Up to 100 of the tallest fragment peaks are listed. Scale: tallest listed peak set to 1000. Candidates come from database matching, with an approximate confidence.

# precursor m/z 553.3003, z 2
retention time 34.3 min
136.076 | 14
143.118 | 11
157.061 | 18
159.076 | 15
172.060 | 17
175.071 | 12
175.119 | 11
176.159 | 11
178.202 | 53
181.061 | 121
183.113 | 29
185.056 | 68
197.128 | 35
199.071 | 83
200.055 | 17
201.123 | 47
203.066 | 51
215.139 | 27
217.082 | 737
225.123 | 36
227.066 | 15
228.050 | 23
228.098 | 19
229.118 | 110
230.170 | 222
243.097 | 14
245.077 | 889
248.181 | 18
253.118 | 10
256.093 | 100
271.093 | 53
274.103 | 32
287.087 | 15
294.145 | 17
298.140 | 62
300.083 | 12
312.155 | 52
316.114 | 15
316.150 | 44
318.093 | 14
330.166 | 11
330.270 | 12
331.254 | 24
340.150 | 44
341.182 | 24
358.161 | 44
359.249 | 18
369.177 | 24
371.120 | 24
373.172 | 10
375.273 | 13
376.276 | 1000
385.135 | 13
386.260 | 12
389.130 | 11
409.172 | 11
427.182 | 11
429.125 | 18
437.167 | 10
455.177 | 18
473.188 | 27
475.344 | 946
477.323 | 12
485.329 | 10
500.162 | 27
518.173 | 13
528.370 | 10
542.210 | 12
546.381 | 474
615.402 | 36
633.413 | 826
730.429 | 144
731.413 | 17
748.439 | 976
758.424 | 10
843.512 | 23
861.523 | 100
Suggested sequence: DEIDSAVK(+229.16)
ID confidence: 0.99
PTMs: a TMT 6/10/11-plex tag on K8; Formula: C44[13C]4H81N10[15N]O18; Bonds covered: 6 of 7; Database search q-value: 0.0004; From protein: Tryptophan--tRNA ligase, cytoplasmic (Wars1, P32921); Organism: Mus musculus; Order not fixed by the main ion series: D1-E2
Peak annotations: SA internal at 159.076 | DS-CO internal at 175.071 | DS-H2O internal at 185.056 | ID-CO internal at 201.123 | DS internal at 203.066 | a2 at 217.082 | b2-H2O at 227.066 | ID internal at 229.118 | intact tag at 230.170 | b2 at 245.077 | DSA-H2O internal at 256.093 | DSA internal at 274.103 | IDS-H2O internal at 298.140 | IDS internal at 316.150 | a3 at 330.166 | b3-H2O at 340.150 | b3 at 358.161 | y1-NH3 at 359.249 | DSAV internal at 373.172 | y1 at 376.276 | b4-H2O at 455.177 | b4 at 473.188 | y2 at 475.344 | y3-H2O at 528.370 | b5-H2O at 542.210 | y3 at 546.381 | y4-H2O at 615.402 | y4 at 633.413 | y5-H2O at 730.429 | y5-NH3 at 731.413 | y5 at 748.439 | y6-H2O at 843.512 | y6 at 861.523

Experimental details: The specimen is from Mus musculus. Sample conditions: run type: fraction series; material: liver; genotype: Hlcs floxed; time: 24 h fasted; tmt mix: eGFP-injected control and iCre-injected Hlcs liver knockout; fraction: 18. Proteolytic enzyme: trypsin. These are HCD spectra acquired on Orbitrap Fusion Lumos.